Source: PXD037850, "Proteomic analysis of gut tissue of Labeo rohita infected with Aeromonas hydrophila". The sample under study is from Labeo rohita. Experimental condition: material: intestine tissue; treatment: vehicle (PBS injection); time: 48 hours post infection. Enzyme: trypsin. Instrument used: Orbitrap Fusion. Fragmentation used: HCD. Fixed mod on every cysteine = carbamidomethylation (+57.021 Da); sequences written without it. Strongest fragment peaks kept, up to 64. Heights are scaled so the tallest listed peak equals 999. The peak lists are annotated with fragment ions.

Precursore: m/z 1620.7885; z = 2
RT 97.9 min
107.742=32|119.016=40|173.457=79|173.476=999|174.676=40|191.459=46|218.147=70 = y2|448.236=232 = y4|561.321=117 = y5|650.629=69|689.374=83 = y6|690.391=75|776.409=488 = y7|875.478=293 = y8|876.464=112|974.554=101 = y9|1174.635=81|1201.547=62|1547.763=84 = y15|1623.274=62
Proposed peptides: {"VGVGQYSNNANLEAEFSTDAAQVVSQITEAK": "fairly confident"}
Mods: none; Explained intensity: 46%; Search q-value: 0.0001; Protein: Tryptophan 2,3-dioxygenase (TDO2, A0A498NRY6); Protein positions: 1132-1162; Protein's organism: Labeo rohita; Stretches of unproven order: V1-F16, S17-Q22, T28-E29, A30-K31